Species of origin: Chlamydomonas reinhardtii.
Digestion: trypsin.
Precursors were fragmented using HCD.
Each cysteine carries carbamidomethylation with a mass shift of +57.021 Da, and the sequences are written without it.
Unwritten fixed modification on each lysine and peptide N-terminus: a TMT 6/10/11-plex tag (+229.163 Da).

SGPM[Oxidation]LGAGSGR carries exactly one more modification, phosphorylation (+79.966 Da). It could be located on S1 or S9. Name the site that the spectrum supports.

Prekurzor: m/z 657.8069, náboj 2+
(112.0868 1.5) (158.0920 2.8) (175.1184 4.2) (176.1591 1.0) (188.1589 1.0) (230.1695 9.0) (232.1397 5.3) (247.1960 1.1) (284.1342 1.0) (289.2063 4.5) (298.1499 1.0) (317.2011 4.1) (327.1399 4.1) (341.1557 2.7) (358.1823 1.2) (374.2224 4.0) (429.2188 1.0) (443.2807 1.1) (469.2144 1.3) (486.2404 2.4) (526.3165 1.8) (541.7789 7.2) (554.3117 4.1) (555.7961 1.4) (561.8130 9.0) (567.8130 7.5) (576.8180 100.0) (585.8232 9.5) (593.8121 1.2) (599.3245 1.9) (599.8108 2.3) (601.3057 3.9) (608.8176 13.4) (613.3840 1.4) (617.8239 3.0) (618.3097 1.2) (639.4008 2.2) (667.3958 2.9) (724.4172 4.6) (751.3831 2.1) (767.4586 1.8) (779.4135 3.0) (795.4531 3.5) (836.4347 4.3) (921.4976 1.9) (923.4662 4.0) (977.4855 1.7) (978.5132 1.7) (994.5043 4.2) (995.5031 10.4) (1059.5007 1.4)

Site = S9; peptide = SGPM[Oxidation]LGAGS[Phospho]GR. S9 fits b1 at 317.2011, b2 at 374.2224 and b4 at 618.3097; the alternative, S1, fails to.

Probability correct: 99%
Peak annotations:
m/z 112.0868: R-NH3 immonium
m/z 158.0920: y1-NH3
m/z 175.1184: y1
m/z 230.1695: tag ion
m/z 232.1397: y2
m/z 289.2063: a1
m/z 317.2011: b1
m/z 358.1823: y4-H3PO4
m/z 374.2224: b2
m/z 429.2188: y5-H3PO4
m/z 443.2807: a3
m/z 486.2404: y6-H3PO4
m/z 554.3117: b4-CH4SO
m/z 599.3245: y7-H3PO4
m/z 608.8176: precursor-H3PO4++
m/z 618.3097: b4
m/z 667.3958: b5-CH4SO
m/z 724.4172: b6-CH4SO
m/z 795.4531: b7-CH4SO